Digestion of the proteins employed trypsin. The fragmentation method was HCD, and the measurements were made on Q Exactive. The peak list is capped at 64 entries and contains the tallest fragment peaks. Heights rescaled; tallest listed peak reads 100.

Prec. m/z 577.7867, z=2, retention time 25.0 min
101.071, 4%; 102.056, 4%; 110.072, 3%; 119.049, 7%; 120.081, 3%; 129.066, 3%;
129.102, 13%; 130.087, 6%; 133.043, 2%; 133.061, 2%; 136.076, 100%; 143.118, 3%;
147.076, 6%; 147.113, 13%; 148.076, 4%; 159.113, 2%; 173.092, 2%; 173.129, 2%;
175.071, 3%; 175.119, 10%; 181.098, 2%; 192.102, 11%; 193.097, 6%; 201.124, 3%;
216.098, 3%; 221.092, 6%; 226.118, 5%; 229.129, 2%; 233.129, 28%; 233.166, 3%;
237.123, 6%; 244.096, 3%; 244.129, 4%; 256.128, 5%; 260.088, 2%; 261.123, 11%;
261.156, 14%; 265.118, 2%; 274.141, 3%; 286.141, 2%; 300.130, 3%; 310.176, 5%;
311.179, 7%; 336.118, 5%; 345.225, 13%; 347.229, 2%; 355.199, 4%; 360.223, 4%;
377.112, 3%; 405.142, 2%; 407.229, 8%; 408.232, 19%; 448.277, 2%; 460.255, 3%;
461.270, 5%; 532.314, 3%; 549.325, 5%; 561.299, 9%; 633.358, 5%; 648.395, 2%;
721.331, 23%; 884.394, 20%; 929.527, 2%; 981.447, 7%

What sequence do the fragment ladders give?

From precursor m/z 577.7867 and charge 2+, the neutral mass comes to 1153.559 Da.

y series, read from the C-terminus, beginning at water plus a proton (19.018):
y1 147.113: +128.095 = K
y2 261.156: +114.043 = N
y3 360.223: +99.067 = V
y4 461.270: +101.047 = T
y5 532.314: +71.044 = A
y6 633.358: +101.044 = T
End of the y ladder to MH+: 521.21 = a gap that this step does not resolve

Here is the b series, read from the N-terminus and starting from a proton (1.007):
b2 221.092: +220.085 = maybe G + Y; order not shown
b3 336.118: +115.026 = D

Joining the ladders at b 336.118 and y 633.358: 186.10 = maybe W, or S + V; order not shown

What the steps support is {220.085}D{186.10}TATVNK; they leave the rest open.

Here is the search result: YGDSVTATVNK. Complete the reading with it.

220.085 Da is YG, whose residues add up to 220.085.
186.10 Da is SV, whose residues add up to 186.100.
The peptide's calculated mass is 1153.562 Da.

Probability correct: 99%
Assignments:
129.102  y(1)-18
130.087  y(1)-17
136.076  immonium Y
147.113  y(1)
193.097  a(2)
221.092  b(2)
244.129  y(2)-17
256.128  int(TAT-18)
260.088  int(GDS)
261.156  y(2)
274.141  int(TAT)
336.118  b(3)
360.223  y(3)
405.142  b(4)-18
461.270  y(4)
532.314  y(5)
633.358  y(6)
Another precursor seems to contribute: SSPYC(cam)TDVAR (2+), giving b(2) 175.071, y(1) 175.119, y(3) 345.225, y(4) 460.255, y(5) 561.299, y(6) 721.331, y(7) 884.394, y(8) 981.447